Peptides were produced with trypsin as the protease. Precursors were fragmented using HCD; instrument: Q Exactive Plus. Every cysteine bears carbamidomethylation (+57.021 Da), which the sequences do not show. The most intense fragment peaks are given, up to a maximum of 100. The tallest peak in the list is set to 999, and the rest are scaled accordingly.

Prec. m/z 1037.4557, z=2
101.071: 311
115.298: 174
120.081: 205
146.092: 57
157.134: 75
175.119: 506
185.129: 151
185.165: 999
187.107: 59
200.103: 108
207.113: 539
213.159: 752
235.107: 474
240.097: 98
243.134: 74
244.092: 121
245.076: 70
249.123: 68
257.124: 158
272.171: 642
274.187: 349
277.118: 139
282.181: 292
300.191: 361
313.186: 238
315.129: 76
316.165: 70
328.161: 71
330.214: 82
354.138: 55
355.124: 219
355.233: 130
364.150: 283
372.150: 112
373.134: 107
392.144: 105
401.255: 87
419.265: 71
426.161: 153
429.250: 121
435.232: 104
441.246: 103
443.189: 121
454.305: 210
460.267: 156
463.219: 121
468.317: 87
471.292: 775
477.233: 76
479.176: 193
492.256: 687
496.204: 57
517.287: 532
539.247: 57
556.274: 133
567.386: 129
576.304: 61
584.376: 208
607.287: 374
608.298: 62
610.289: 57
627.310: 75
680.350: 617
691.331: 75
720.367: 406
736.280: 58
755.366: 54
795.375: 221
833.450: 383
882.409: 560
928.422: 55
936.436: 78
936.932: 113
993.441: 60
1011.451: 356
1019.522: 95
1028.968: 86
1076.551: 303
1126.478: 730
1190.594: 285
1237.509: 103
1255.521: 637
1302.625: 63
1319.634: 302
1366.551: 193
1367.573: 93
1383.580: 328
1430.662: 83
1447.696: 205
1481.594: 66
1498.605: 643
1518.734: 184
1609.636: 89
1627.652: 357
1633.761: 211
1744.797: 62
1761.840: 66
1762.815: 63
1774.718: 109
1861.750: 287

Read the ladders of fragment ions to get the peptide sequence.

Precursor neutral mass is 2072.897 Da (m/z 1037.4557, charge state 2+).

y series, read from the C-terminus, starting from water plus a proton (19.018):
y1 175.119: +156.101 = R
y2 274.187: +99.068 = V
y3 460.267: +186.080 = W
y4 517.287: +57.020 = G
y5 680.350: +163.063 = Y
y6 795.375: +115.025 = D
y7 882.409: +87.034 = S
y8 1011.451: +129.042 = E
y9 1126.478: +115.027 = D
y10 1255.521: +129.043 = E
y11 1383.580: +128.059 = Q
y12 1498.605: +115.025 = D
y13 1627.652: +129.047 = E
y14 1774.718: +147.066 = F
y15 1861.750: +87.032 = S
From the end of the y ladder to the whole peptide (MH+): 212.15 = a gap, perhaps L/I + V

The b series goes from the N-terminus, and its starting value is a proton (1.007):
b2 213.159: +212.152 = a gap, perhaps L/I + V
b3 300.191: +87.032 = S
b5 576.304: +276.113 = a gap, perhaps E + F
b6 691.331: +115.027 = D

These singly charged ions give only part of the sequence: (212.152 Da)SFEDQEDESDYGWVR.

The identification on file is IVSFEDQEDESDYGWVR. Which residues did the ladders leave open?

212.152 = IV (calculated 212.152)
Peptide mass: 2072.896 Da (calculated).

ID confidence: confident, 99%
Peak annotations: y1 at 175.119, y2 at 274.187, y3 at 460.267, y4 at 517.287, y5 at 680.350, y6 at 795.375, y7 at 882.409, y8 at 1011.451, y9 at 1126.478, y10 at 1255.521, y11 at 1383.580, y12 at 1498.605, y13 at 1627.652, y14 at 1774.718, y15 at 1861.750, b2 at 213.159, b3 at 300.191, b5 at 576.304, b6 at 691.331, y8-H2O at 993.441, y10-H2O at 1237.509, y11-NH3 at 1366.551, y13-H2O at 1609.636, b3-H2O at 282.181, b4-H2O at 429.250, a2 at 185.165, int(VS) at 187.107, int(SF-CO) at 207.113, int(SF) at 235.107, int(DQ) at 244.092, int(ED) at 245.076, int(FE-CO) at 249.123, int(FE) at 277.118, int(EDQ-H2O) at 355.124, int(SFE) at 364.150, int(EDQ) at 373.134, int(FED) at 392.144, int(VSFE) at 463.219, int(SFED) at 479.176, imm Q at 101.071, imm F at 120.081